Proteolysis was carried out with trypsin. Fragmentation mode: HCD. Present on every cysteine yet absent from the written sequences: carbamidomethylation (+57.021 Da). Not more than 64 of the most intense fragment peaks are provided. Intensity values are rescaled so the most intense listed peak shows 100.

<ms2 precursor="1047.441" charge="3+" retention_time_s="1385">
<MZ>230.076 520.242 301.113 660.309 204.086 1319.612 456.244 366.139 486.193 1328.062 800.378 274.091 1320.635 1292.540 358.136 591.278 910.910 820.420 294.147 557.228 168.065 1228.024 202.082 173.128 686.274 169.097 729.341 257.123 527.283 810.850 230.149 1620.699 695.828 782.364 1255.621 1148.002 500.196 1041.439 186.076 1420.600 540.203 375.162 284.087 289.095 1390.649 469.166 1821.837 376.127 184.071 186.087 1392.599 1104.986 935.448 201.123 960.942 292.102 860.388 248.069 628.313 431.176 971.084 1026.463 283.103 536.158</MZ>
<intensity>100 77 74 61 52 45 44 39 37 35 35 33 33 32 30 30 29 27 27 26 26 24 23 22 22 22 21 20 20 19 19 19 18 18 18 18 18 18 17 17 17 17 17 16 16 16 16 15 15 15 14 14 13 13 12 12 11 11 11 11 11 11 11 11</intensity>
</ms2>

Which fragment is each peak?
294.147 = y2 +M(+15.99)K; 520.242 = y4 +PE; 591.278 = y5 +A; 820.420 = y7 +TK; 935.448 = y8 +N(+0.98); 1319.612 = y12; 660.309 = y12++; 1390.649 = y13 +A; 695.828 = y13++; 1620.699 = y15 +DD; 810.850 = y15++; 860.388 = y16++ +V; 910.910 = y17++ +T; 1148.002 = y21++; 1228.024 = y22++ +C; 1292.540 = y23++ +E; 1328.062 = y24++ +A; 1420.600 = y26++ +GQ; 971.084 = y27+++ +A; 230.076 = b2 +ND; 301.113 = b3 +A; 358.136 = b4 +G; 486.193 = b5 +Q; 557.228 = b6 +A; 686.274 = b7 +E; 230.149 = y2-CH4SO; 456.244 = y4-CH4SO; 527.283 = y5-CH4SO; 1255.621 = y12-CH4SO; 628.313 = y12-CH4SO++; 283.103 = b3-H2O; 284.087 = b3-NH3; 469.166 = b5-NH3; 540.203 = b6-NH3; 202.082 = a2; 1041.439 = prec-H2O+++; 169.097 = AP internal; 173.128 = VT-CO internal; 186.087 = GQ internal; 201.123 = VT internal; 248.069 = CS internal; 257.123 = AGQ internal; 289.095 = CQ internal; 376.127 = SCQ internal; 431.176 = TVDD internal; 500.196 = PASEN(+0.98) internal; 536.158 = CSCQ internal

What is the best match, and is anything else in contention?
1. NDAGQAECSCQVTVDDAPASEN(+0.98)TKAPEM(+15.99)K, probable, 95%